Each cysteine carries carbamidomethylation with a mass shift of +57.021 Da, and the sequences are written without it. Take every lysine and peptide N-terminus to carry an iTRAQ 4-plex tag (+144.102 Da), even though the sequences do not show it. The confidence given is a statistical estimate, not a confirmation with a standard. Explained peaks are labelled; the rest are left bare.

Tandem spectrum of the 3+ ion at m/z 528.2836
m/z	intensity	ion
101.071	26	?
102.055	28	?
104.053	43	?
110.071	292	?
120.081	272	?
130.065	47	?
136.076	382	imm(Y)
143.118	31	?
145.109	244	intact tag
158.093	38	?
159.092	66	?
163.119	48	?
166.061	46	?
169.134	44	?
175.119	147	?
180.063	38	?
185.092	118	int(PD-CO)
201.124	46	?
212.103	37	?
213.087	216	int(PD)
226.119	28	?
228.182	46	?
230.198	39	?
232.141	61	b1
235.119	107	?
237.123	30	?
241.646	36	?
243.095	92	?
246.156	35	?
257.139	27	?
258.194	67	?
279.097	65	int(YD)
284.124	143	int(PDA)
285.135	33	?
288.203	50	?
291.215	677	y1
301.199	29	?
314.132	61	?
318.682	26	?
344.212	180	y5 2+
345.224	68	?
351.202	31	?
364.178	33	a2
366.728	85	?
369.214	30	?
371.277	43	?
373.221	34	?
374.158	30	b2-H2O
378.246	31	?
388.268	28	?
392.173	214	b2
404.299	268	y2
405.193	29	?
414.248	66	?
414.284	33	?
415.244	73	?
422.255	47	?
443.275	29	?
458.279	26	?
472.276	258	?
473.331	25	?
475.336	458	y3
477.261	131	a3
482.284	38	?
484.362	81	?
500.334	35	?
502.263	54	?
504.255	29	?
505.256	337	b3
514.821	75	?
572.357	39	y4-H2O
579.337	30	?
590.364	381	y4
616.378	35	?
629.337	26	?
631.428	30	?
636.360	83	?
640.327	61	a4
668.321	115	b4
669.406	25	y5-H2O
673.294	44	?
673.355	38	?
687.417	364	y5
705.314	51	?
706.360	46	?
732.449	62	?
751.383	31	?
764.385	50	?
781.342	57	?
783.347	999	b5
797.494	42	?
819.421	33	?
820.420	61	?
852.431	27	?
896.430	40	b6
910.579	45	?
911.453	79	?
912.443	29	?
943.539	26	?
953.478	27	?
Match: SCLYDIPDALK
Conf.: very high
Molecular formula: C65[13C]6H115N15[15N]2O21S
Theoretical neutral mass: 1581.8316 Da
Share of listed intensity explained: 57%
Bonds covered: 10 of 10
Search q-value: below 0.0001
Observed mass: 1581.829 Da
Stretches of unproven order: none

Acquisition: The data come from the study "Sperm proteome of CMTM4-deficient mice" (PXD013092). Sample source (organism): Mus musculus. Sample conditions: material: sperm; itraq mix: Cmtm4 knockout and wild type. The proteins were cleaved with trypsin. The instrument in this experiment was Q Exactive.